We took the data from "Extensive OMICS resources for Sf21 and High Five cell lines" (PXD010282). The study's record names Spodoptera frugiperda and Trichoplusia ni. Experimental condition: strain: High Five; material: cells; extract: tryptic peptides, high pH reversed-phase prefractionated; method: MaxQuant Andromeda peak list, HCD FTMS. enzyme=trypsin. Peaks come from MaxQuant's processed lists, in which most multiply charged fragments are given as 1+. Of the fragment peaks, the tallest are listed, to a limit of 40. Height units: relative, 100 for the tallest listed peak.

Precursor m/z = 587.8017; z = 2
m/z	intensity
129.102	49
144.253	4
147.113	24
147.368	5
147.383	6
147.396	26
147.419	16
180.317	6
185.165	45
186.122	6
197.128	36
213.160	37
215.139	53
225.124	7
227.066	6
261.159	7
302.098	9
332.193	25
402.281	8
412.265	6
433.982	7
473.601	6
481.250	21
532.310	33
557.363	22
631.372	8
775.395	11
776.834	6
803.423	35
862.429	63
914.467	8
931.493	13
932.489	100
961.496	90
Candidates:
* EIEGDVTVANK - 99%
Modified residues: none
Formula: C49H83N13O20
Monoisotopic mass: 1173.5877 Da
Intensity explained: 32%
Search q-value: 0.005
Species: Trichoplusia ni
Neutral mass: 1173.589 Da
Order not shown by the fragments: E1-E3, G4-D5, T7-V8
Fragment matches: 129.102: y1-H2O, 147.113: y1, 215.139: a2, 225.124: b2-H2O, 261.159: y2, 302.098: internal EGD, 332.193: y3, 532.310: y5, 631.372: y6, 803.423: y8, 914.467: y9-H2O